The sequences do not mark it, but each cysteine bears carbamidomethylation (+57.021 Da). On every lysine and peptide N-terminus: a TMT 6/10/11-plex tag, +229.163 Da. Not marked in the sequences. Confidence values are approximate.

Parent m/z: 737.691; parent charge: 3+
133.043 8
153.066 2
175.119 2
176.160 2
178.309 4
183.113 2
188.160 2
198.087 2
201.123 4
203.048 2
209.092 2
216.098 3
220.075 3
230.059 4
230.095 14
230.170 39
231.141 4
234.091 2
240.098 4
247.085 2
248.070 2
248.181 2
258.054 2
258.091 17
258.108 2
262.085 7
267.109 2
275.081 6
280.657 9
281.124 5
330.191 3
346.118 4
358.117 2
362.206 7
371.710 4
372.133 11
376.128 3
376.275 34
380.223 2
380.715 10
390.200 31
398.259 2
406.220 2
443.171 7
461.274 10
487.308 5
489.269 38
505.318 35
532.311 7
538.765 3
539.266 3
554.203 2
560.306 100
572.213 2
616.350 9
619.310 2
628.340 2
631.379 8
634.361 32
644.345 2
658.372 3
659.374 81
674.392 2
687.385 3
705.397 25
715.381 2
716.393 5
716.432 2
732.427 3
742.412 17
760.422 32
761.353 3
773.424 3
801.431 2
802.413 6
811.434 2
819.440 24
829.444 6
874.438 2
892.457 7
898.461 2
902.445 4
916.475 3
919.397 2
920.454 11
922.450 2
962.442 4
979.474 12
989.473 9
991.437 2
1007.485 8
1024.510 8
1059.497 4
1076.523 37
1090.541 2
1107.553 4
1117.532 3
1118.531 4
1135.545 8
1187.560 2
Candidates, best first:
* CVAVTCSQPCNAEEK (0.99)
Modifications: only the fixed ones
Share of listed intensity explained: 86%
Bonds covered: 14 of 14
Specificity: one end was not made by the enzyme
Annotation: 376.275 is y1 | 505.318 is y2 | 634.361 is y3 | 705.397 is y4 | 819.440 is y5 | 979.474 is y6 | 1076.523 is y7 | 538.765 is y7++ | 390.200 is b1 | 489.269 is b2 | 560.306 is b3 | 659.374 is b4 | 760.422 is b5 | 920.454 is b6 | 1007.485 is b7 | 1135.545 is b8 | 487.308 is y2-H2O | 616.350 is y3-H2O | 687.385 is y4-H2O | 801.431 is y5-H2O | 802.413 is y5-NH3 | 962.442 is y6-NH3 | 1059.497 is y7-NH3 | 1187.560 is y8-NH3 | 742.412 is b5-H2O | 902.445 is b6-H2O | 989.473 is b7-H2O | 1117.532 is b8-H2O | 362.206 is a1 | 461.274 is a2 | 532.311 is a3 | 631.379 is a4 | 732.427 is a5 | 892.457 is a6 | 1107.553 is a8 | 183.113 is int(VT-H2O) | 198.087 is int(SQ-H2O) | 201.123 is int(VT) | 216.098 is int(SQ) | 220.075 is int(CS-CO) | 230.059 is int(CS-H2O) | 230.095 is int(PC-CO) | 234.091 is int(TC-CO) | 247.085 is int(CN-CO) | 248.070 is int(CS) | 258.091 is int(PC) | 262.085 is int(TC) | 275.081 is int(CN) | 346.118 is int(CNA) | 358.117 is int(CSQ-H2O) | 372.133 is int(PCN) | 376.128 is int(CSQ) | 443.171 is int(PCNA) | 572.213 is int(PCNAE) | 133.043 is imm(C(cam)) | 230.170 is whole tag | 539.266 is y7++ 13C | 1118.531 is b8-H2O 13C

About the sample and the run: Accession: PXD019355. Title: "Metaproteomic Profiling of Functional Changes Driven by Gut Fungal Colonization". Sample: Mus musculus. Gnotobiotic mice were colonized with a bacterial consortium, a fungal consortium, both, or kept germ-free to study how gut fungi change the host proteome. Jejunal tissue was analysed with TMT 6-plex labelling, with several samples mixed in each run. Recorded for this sample: material: jejunal tissue. Cleavage enzyme: trypsin. The instrument in this experiment was Orbitrap Fusion Lumos; ions were fragmented by HCD.